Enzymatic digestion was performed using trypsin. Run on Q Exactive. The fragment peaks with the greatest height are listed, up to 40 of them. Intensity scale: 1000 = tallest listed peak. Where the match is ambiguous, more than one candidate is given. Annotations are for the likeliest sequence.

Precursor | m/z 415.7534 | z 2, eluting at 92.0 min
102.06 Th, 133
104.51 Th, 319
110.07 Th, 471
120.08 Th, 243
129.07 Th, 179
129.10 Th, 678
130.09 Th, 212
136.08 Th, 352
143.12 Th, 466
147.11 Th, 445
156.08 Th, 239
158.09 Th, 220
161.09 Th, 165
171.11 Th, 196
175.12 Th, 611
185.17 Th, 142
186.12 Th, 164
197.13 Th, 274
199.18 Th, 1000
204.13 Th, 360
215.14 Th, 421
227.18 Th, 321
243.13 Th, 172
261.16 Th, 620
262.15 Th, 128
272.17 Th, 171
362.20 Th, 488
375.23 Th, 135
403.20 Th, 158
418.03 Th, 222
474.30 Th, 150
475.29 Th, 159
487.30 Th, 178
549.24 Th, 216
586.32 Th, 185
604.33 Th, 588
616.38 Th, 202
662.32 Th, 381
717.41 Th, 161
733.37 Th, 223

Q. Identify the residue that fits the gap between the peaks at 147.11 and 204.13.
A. The distance between the peaks is 57.02, which fits the residue mass of glycine (G), 57.02.

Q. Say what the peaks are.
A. 147.11 is y1+, 204.13 is y2+, 261.16 is y3+, 362.20 is y4+, 475.29 is y5+, 604.33 is y6+, 717.41 is y7+, 227.18 is b2+, 129.10 is y1-H2O+, 130.09 is y1-NH3+, 186.12 is y2-H2O+, 586.32 is y6-H2O+, 199.18 is a2+, 102.06 is immonium E

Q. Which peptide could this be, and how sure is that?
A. LLELTGGK
Estimated confidence: 99%

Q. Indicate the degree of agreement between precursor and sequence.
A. With a calculated m/z of 415.7527, the error comes to +1.6 ppm.

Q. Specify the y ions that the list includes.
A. y1, y2, y3, y4, y5, y6 and y7.